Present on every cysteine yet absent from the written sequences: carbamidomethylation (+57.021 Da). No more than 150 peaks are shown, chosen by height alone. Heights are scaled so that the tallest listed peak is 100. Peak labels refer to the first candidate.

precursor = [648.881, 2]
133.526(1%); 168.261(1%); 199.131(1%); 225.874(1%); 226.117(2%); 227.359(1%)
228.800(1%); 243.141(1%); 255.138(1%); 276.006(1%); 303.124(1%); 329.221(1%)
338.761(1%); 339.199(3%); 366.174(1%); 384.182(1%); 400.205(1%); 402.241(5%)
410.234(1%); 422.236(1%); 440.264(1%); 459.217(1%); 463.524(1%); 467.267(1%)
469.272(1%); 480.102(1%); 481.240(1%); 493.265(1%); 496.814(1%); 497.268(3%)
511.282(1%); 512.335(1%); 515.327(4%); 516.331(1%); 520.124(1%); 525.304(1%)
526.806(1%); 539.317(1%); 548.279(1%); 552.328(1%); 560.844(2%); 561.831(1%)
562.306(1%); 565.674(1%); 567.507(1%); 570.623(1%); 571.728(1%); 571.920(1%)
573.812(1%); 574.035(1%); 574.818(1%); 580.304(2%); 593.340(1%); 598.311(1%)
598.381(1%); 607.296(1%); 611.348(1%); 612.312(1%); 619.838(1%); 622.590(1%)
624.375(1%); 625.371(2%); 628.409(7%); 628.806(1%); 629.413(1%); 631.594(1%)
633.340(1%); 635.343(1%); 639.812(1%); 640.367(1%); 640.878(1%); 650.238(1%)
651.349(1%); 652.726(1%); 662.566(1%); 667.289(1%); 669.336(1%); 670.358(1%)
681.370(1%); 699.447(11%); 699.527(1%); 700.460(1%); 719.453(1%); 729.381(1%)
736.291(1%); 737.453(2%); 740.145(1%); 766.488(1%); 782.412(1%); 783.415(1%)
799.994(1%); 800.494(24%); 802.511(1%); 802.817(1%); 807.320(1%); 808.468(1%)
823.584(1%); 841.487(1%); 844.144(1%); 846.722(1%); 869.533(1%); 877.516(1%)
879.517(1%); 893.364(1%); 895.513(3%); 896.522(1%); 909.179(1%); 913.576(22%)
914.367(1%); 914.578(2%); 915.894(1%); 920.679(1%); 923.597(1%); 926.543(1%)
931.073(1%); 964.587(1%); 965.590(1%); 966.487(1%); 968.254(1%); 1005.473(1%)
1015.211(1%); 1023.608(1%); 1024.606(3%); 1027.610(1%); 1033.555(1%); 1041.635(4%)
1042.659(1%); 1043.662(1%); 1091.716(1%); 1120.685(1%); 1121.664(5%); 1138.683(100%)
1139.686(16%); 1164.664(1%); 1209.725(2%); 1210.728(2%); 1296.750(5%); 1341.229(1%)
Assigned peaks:
y4	402.241
y5	515.327
y6	628.409
y7	699.447
y8	800.494
y9	913.576
y10	1041.635
y11	1138.683
y12	1209.725
b4	384.182
b5	497.268
b6	598.311
b9	895.513
y10-NH3	1024.606
y11-H2O	1120.685
y11-NH3	1121.664
y11-H2O 2+	560.844
b4-H2O	366.174
b6-H2O	580.304
b7-H2O	651.349
b9-H2O	877.516
a5	469.272
precursor-NH3 2+	640.367
precursor	1296.750
int PQ	226.117
int PQL	339.199
int APQL	410.234
int PQLTA	511.282
y5 isotope	516.331
y6 isotope	629.413
b9 isotope	896.522
y9 isotope	914.578
y11 isotope	1139.686
y12 isotope	1210.728
Interpretation: SAPQLTALIGGLR - 0.99
Molecular formula: C57H101N17O17; Monoisotopic mass: 1295.7561 Da; Bond coverage: 9 of 12; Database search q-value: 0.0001; From protein: Catalase-peroxidase (katG, A0A9W4U6S2); Position in protein: 626-638; Precursor neutral mass: 1295.747 Da; Peptide ends: one end was not made by the enzyme; Order taken from the database: G10-R13

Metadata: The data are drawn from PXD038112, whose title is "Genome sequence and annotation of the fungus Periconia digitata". Material from Periconia digitata was analysed. Digestion enzyme: trypsin. The spectra were recorded on timsTOF Pro.